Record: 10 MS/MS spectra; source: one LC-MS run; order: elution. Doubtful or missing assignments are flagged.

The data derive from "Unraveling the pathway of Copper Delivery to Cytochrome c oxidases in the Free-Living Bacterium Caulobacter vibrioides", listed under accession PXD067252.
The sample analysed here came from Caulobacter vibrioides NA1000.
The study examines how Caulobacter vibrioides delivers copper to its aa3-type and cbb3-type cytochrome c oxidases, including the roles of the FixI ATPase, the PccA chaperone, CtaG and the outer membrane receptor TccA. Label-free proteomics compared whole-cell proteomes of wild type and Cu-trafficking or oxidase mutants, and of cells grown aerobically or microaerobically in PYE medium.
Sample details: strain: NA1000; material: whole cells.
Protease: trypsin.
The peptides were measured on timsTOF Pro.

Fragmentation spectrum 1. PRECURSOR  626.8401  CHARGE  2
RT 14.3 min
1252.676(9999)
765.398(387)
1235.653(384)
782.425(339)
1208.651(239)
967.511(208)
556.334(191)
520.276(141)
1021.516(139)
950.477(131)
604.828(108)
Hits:
#1 TLAGQPEQRPR (confidence 0.90)
Precursor mass error: -2.2 ppm | Intensity explained: 93% | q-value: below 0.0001
Explained peaks:
y4: 556.33
y6-NH3: 765.40
y6: 782.43
y8-NH3: 950.48
y8: 967.51
y9-NH3: 1021.52
precursor: 1252.68

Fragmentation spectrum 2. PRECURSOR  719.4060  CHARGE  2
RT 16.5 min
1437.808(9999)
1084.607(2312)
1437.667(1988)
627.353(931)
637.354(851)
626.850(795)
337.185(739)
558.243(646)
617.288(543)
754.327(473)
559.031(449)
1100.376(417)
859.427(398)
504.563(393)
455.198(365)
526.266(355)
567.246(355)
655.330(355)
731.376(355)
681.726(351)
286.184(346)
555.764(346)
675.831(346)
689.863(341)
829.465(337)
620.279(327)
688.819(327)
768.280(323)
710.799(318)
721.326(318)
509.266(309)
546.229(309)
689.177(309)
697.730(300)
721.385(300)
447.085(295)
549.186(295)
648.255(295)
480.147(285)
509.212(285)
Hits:
#1 GKPAPTGPEGLTGKK (confidence 0.60)
#2 none of these (confidence 0.40)
Explained peaks:
b4-NH3: 337.19
y13(2+): 626.85
y13(2+) 13C: 627.35
b14-H2O(2+): 637.35
y8: 829.47
y11: 1084.61
precursor: 1437.81

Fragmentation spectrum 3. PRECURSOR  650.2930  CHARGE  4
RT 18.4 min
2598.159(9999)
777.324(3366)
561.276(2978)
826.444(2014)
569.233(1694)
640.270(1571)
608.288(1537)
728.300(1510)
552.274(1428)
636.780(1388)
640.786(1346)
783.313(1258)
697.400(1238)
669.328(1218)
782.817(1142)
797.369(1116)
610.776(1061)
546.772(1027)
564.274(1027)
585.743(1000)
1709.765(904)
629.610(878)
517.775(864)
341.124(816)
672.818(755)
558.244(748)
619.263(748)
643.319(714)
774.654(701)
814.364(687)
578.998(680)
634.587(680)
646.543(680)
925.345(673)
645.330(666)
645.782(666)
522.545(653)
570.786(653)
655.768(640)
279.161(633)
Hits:
#1 SAASHDAHPHDEHGDAHEAAHGTLK (confidence 0.90)
Precursor mass error: +1.4 ppm | Intensity explained: 49% | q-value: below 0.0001
Explained peaks:
y10(2+): 517.78
b6: 569.23
y23(4+): 610.78
b12-H2O(2+): 619.26
b18(3+): 634.59
b7: 640.27
precursor-H2O(4+): 645.78
y7: 697.40
b8: 777.32
b15(2+): 782.82
b15(2+) 13C: 783.31
y8: 826.44
precursor: 2598.16

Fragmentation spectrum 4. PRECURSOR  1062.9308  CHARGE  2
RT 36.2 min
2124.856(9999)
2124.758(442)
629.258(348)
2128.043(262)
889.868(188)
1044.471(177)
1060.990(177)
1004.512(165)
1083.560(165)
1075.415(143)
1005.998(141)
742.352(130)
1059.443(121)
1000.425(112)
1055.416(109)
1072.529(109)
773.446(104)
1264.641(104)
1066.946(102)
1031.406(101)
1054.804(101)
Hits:
#1 AEFDQMSAWDDSLSHDDR (confidence 0.60)
#2 none of these (confidence 0.40)
Explained peaks:
y5: 629.26
y6: 742.35
y9: 1059.44
precursor: 2124.86

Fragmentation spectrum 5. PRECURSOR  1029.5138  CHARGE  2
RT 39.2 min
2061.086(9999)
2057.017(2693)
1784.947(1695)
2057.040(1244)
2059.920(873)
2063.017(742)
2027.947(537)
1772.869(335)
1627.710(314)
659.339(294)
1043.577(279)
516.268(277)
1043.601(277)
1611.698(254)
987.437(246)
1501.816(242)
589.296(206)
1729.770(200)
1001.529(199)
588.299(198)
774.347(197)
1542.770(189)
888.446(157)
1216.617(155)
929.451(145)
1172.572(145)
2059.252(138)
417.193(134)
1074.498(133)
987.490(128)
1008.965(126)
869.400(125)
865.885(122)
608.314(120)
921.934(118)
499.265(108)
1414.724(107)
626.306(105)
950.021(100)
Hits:
#1 SLSEVQADDLILDAGPESAK (confidence 0.90)
Precursor mass error: -1.6 ppm | Intensity explained: 6% | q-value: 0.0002
Explained peaks:
b4: 417.19
b5: 516.27
y6: 588.30
y7: 659.34
y18(2+): 929.45
y14: 1414.72
y15: 1542.77

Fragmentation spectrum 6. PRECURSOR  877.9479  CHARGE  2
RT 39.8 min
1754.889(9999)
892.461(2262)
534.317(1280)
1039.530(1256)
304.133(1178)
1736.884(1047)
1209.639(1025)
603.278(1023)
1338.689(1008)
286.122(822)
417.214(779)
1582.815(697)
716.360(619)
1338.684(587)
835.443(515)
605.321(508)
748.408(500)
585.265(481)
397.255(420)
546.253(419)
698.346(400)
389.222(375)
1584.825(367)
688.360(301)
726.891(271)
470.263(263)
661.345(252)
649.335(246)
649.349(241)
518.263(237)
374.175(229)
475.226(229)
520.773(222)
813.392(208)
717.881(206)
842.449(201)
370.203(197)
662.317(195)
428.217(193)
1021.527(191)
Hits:
#1 ATMIEGLFGSVDHHLK (confidence 0.99)
Precursor mass error: -0.5 ppm | Intensity explained: 83% | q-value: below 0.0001
Explained peaks:
b3-H2O: 286.12
b3: 304.13
internal MIE: 374.18
a4: 389.22
y3: 397.26
b4: 417.21
a5: 518.26
y4: 534.32
b5: 546.25
b6-H2O: 585.27
b6: 603.28
y11(2+): 605.32
y5: 649.34
b7-H2O: 698.35
b7: 716.36
y13-NH3(2+): 717.88
y6: 748.41
y7: 835.44
y8: 892.46
y9-H2O: 1021.53
y9: 1039.53
y11: 1209.64
y12: 1338.68
y14: 1582.82
precursor: 1754.89

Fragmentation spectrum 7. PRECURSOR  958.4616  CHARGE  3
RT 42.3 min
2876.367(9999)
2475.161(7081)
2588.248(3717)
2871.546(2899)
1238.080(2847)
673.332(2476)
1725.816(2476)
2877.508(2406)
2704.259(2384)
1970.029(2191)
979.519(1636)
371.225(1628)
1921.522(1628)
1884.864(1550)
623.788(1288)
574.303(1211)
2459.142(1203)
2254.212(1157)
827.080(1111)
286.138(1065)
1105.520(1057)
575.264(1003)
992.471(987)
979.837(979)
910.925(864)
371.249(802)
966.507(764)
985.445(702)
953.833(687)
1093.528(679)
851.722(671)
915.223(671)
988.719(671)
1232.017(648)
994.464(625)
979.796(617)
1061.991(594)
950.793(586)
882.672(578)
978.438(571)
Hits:
#1 GLDIPAVSHVFNYDVPHHADDYVHR (confidence 0.90)
Precursor mass error: -1.8 ppm | Intensity explained: 36% | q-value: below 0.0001
Explained peaks:
b3: 286.14
y4: 574.30
y9(2+): 575.26
y10(2+): 623.79
y11(2+): 673.33
y16(2+): 992.47
y8-H2O: 994.46
y21(2+): 1238.08
y15: 1884.86
y21: 2475.16
y22: 2588.25

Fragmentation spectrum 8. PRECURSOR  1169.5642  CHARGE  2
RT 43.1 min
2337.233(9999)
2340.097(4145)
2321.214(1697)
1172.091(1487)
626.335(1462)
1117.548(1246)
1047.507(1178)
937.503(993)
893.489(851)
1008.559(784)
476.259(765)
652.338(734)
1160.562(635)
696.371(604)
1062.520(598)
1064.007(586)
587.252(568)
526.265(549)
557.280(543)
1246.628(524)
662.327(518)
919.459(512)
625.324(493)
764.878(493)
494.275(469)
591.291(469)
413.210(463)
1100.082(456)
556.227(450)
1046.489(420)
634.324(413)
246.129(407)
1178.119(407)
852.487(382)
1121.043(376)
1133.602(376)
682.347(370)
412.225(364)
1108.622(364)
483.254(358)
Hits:
#1 VDPC(cam)LSEVFPWDQIPAAHEK (confidence 0.60)
#2 none of these (confidence 0.40)
Explained peaks:
y3: 413.21
y6-H2O: 634.32
y6: 652.34
y8: 893.49
y18(2+): 1062.52
precursor-H2O(2+): 1160.56

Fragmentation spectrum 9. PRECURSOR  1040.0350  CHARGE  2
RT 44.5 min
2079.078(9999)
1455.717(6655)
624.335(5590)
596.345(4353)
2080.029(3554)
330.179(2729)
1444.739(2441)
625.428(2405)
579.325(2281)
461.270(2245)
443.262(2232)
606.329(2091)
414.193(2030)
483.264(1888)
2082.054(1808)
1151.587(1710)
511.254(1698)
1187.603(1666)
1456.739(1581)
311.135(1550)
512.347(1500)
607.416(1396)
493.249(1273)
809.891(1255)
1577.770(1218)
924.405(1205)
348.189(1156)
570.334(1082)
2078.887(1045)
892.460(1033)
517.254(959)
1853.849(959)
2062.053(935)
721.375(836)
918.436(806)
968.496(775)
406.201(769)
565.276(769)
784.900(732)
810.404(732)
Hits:
#1 FISLYPGNPSAQYAFYLK (confidence 0.90)
Precursor mass error: +2.0 ppm | Intensity explained: 38% | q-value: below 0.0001
Explained peaks:
b3-H2O: 330.18
b3: 348.19
b4-H2O: 443.26
b4: 461.27
a5: 596.35
b5-H2O: 606.33
b5: 624.34
y14(2+): 809.89
b8: 892.46
y10: 1187.60
y13: 1455.72

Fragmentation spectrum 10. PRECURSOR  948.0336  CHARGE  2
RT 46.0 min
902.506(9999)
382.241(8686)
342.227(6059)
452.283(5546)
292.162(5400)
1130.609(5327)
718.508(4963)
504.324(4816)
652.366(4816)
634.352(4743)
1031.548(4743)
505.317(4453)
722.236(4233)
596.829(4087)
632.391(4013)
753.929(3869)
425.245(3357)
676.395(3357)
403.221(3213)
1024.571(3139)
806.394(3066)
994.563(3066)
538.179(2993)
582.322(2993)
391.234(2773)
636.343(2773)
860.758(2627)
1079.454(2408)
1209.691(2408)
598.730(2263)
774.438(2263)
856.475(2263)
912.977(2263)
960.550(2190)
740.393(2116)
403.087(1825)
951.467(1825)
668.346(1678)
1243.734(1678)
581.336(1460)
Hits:
#1 APQILELVEQAAQIMLK (confidence 0.90)
Precursor mass error: -3.8 ppm | Intensity explained: 37% | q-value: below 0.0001
Explained peaks:
y3: 391.23
internal PQIL: 452.28
y4: 504.32
b5-H2O: 505.32
y5: 632.39
b6-H2O: 634.35
b6: 652.37
y7: 774.44
y8: 902.51
y9: 1031.55
y10: 1130.61